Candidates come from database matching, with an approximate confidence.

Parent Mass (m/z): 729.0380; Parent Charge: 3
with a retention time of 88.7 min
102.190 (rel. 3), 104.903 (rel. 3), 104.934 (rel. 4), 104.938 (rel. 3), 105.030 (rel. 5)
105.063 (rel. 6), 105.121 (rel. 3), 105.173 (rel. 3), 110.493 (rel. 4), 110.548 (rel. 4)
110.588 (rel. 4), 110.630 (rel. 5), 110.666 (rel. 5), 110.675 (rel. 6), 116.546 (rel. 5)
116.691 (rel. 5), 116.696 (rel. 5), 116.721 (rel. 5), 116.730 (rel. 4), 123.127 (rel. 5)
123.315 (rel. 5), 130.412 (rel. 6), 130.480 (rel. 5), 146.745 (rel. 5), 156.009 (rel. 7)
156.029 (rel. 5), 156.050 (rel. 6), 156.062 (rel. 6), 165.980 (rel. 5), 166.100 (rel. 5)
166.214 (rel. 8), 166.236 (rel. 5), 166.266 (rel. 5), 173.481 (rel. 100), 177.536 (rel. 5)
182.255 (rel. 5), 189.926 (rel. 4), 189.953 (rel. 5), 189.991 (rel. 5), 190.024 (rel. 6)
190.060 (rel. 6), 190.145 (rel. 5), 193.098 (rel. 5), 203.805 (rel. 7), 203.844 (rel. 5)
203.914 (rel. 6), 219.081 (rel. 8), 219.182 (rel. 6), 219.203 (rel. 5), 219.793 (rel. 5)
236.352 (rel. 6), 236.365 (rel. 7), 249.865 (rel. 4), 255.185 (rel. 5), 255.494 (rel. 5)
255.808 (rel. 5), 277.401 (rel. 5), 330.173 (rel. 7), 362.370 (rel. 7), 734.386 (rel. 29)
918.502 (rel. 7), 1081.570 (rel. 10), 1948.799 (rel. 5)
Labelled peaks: b2 = 219.081 | y7 = 734.386 | y9 = 918.502 | y10 = 1081.570
Hits:
- AM(+15.99)LVYEANPVYALPQGSAFK (prob. 60%)
- other (prob. 40%)
Precursor neutral mass: 2184.092 Da

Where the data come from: Taxonomy: Nitratidesulfovibrio vulgaris str. Hildenborough. Cell pellets freeze-thaw lysed, deoxycholate, DTT/IAA, in-solution trypsin digestion, BSA spike, C18 ziptip desalting; nanoLC C18 120-min gradient, Orbitrap Fusion positive mode, CID MS2 in ion trap, label-free. Conditions of this sample: strain: Hildenborough DSM 644; material: whole cell pellet; treatment: no sulfamethoxazole; dose: 0 µM; medium: hydrogen, acetate, sulfate; time: day 31, late stationary phase; extract: tryptic digest of crude extract. The digestion used trypsin. Mass spectrometer Orbitrap Fusion, fragmentation HCD.